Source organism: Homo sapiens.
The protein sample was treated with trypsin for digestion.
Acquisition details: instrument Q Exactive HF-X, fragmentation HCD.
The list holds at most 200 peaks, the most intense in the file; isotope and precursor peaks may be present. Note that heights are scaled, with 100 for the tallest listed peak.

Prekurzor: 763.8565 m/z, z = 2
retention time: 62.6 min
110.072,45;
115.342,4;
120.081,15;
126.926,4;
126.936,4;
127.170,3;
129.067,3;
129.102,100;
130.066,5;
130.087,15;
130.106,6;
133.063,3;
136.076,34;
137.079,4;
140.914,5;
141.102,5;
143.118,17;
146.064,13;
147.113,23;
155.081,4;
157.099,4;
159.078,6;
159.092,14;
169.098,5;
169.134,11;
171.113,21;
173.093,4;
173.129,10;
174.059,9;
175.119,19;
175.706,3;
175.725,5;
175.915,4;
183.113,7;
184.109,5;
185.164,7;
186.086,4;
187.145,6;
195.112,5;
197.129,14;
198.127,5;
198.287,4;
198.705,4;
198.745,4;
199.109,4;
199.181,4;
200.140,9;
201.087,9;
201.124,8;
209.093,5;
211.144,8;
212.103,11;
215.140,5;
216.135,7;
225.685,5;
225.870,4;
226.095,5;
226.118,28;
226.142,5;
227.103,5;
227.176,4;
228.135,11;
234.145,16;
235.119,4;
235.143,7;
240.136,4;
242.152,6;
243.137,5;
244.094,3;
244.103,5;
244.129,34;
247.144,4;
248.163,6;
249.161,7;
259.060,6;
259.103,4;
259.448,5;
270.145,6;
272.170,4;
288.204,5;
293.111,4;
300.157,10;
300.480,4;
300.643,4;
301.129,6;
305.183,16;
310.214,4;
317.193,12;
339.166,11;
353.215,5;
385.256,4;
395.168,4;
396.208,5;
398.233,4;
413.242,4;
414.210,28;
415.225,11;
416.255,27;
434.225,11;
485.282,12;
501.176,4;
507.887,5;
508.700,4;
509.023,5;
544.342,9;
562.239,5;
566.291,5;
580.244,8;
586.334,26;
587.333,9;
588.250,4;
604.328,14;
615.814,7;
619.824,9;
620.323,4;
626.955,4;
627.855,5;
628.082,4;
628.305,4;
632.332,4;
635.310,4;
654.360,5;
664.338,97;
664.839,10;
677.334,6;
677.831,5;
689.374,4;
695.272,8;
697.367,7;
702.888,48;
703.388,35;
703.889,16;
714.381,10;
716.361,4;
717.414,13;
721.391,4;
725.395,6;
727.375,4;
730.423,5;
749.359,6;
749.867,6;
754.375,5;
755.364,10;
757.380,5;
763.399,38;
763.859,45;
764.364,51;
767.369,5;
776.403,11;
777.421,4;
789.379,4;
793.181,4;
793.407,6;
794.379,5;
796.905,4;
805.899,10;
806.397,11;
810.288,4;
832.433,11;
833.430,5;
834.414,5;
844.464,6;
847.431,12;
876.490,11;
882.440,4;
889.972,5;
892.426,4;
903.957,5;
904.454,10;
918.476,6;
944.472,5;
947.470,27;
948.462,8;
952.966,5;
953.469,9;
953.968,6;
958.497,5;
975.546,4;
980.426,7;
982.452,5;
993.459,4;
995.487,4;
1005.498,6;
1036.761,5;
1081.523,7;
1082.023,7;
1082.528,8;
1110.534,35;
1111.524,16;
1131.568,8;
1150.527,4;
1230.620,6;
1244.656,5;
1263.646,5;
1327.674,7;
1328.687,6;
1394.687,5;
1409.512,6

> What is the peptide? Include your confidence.
  (+42.01)-MDKYDDLGLEASK: high

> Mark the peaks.
147.113 is y1; 234.145 is y2; 305.183 is y3; 434.225 is y4; 604.328 is y6; 717.414 is y7; 947.470 is y9; 1110.534 is y10; 619.824 is y11(2+); 677.334 is y12(2+); 174.059 is b1; 580.244 is b4; 695.272 is b5; 129.102 is y1-H2O; 130.087 is y1-NH3; 216.135 is y2-H2O; 562.239 is b4-H2O; 146.064 is a1; 763.859 is precursor(2+); 300.157 is GLE internal; 413.242 is LGLE internal; 136.076 is imm. Y; 130.106 is y1-H2O isotope; 137.079 is imm. Y isotope; 620.323 is y11(2+) isotope; 677.831 is y12(2+) isotope; 764.364 is precursor(2+) isotope

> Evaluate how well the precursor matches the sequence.
We calculate m/z 763.8558, so the error is +0.9 ppm.

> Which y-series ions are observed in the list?
y1, y2, y3, y4, y6, y7, y9, y10, y11 and y12.

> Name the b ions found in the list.
b1, b4 and b5.

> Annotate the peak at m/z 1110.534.
The m/z 1110.534 peak is y10, meaning the last 10 residues (YDDLGLEASK), charge 1+.